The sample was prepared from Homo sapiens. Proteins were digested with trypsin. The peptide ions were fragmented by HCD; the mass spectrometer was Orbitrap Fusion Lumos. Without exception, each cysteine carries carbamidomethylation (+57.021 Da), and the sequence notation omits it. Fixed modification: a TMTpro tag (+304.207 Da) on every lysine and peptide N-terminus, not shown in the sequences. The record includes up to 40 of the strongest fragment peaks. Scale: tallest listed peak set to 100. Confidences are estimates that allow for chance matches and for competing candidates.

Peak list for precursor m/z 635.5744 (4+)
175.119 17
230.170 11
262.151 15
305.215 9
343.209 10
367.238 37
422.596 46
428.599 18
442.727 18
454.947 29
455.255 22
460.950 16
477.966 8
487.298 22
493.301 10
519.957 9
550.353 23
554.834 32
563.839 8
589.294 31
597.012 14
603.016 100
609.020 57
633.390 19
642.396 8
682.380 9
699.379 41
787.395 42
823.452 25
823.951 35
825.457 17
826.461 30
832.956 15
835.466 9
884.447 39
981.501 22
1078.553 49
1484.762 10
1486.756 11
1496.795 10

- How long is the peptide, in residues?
  16 residues long.

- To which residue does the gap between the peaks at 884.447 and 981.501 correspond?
  The residue mass of proline (P) is 97.053, which matches the gap of 97.054.

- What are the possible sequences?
  RKHS(ph)PS(ph)PPPPTPTESR
Probability correct: 99%

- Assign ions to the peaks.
  y1 175.119; y2 262.151; y5 589.294; y7 787.395; y8 884.447; y8++ 442.727; y9 981.501; y10 1078.553; b4-H3PO4++ 550.353; b6-H3PO4++ 682.380; intact tag 305.215

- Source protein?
  SWI/SNF complex subunit SMARCC1 (SMARCC1, Q92922), residues 325 to 340.